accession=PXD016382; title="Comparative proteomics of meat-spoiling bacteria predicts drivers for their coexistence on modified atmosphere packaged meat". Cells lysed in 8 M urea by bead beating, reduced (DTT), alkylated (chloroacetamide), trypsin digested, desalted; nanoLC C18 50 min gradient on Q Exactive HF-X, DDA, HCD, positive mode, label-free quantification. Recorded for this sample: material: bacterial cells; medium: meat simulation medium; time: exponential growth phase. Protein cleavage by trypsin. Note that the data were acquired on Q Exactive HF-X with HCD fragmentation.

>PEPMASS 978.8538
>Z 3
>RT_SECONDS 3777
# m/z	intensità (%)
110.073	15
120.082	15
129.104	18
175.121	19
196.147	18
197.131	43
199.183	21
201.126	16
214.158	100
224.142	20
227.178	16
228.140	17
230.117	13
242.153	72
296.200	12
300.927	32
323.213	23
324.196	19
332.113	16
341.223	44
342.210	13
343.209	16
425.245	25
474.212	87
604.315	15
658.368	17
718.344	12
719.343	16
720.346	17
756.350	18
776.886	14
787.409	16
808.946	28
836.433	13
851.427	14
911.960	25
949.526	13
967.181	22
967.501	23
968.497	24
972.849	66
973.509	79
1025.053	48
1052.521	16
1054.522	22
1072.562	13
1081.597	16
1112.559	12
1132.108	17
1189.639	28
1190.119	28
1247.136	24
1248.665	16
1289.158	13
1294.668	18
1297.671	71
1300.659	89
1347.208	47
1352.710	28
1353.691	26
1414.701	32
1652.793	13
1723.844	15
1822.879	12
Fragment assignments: y(1) +R at 175.12, y(5) at 658.37, y(6) +E at 787.41, y(7) +W at 973.51, y(8) +V at 1072.56, y(10) +PM at 1300.66, y(11) +N at 1414.70, y(13) +TH at 1652.79, y(14) +A at 1723.84, y(15) +V at 1822.88, y(15)++ at 911.96, y(16)++ +I at 968.50, y(17)++ +L at 1025.05, y(18)++ +I at 1081.60, y(19)++ +T at 1132.11, y(20)++ +D at 1189.64, y(21)++ +D at 1247.14, y(22)++ +T at 1297.67, y(23)++ +V at 1347.21, b(2) +QL at 242.15, b(3) +V at 341.22, y(8)-H2O at 1054.52, y(22)-NH3++ at 1289.16, b(2)-H2O at 224.14, b(3)-H2O at 323.21, b(3)-NH3 at 324.20, b(4)-NH3 at 425.25, b(7)-NH3 at 756.35, b(15)-H2O++ at 808.95, a(2) at 214.16, parent-H2O+++ at 972.85, int IL-CO at 199.18, int VT at 201.13, int IL at 227.18, int TDD at 332.11, imm H at 110.07
Assignment: QLVTDDTILIVATHNPMVWEQLNQR (confidence 0.99)
Modifications: none
Molecular formula: C129H208N36O40S
Calculated mass: 2933.5069 Da
Precursor mass error: +11.1 ppm
Stretches of unproven order: Q1-L2, T13-H14, P16-M17, Q21-Q24